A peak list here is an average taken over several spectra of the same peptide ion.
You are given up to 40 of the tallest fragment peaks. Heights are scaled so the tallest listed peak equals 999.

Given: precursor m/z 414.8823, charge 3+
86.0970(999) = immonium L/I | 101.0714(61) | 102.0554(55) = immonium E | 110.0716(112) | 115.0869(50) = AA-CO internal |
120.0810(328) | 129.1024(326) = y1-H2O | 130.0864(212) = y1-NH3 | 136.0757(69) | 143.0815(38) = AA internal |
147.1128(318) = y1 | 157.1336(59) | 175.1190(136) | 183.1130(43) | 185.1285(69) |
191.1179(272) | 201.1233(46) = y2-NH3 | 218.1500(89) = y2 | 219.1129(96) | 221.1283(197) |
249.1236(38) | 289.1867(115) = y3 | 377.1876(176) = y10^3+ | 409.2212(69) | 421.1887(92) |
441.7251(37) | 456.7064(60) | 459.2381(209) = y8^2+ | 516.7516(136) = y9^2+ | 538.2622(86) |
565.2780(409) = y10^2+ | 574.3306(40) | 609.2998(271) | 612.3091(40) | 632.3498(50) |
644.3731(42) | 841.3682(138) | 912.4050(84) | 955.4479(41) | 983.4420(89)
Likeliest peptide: IPDDRIEDAAK [secure, 99%]
Mods: none
Formula: C52H87N15O20
Explained intensity: 55%
Species: Escherichia coli
Order not fixed by the main ion series: D4-D8

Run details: The sample under study is from Escherichia coli. Acquired with HCD fragmentation.